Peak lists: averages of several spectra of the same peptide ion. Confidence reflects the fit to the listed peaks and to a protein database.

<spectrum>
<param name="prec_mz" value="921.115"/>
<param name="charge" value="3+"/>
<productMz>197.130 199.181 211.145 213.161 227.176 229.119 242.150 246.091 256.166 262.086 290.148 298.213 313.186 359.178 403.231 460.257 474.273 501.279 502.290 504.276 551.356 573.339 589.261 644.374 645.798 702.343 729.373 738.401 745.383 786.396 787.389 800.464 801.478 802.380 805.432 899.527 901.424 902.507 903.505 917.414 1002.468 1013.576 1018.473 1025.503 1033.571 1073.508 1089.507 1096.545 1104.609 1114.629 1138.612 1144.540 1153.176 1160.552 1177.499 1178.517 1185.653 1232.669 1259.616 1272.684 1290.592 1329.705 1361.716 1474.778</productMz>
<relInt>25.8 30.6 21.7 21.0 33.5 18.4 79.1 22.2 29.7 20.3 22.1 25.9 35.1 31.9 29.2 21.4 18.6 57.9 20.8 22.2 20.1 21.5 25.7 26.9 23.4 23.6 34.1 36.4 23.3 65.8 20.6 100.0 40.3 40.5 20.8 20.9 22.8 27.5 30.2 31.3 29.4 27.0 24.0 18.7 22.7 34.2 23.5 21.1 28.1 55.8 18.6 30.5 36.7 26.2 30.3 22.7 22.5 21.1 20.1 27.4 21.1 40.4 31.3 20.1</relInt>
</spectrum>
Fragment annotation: 242.150 GAI internal, 786.396 y7, 501.279 y4, 1073.508 y10, 729.373 y6, 359.178 b3, 1144.540 y11, 1177.499 b12, 1002.468 y9, 298.213 AIL internal, 901.424 y8, 1178.517 b12 iso1, 246.091 b2, 1290.592 b13, 502.290 y4 iso1, 787.389 y7 iso1, 1259.616 y12
Possible peptides:
#1 NMITGAAQ[Oxidation]MDGAILVV[Oxidation]AATDGPMPQTR (0.90)
PTMs: oxidation on Q8 and oxidation on V16
Chemical formula: C114H193N33O40S3
Bonds covered: 12 of 26

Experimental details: The origin of the sample is Escherichia coli. The method of fragmentation was HCD.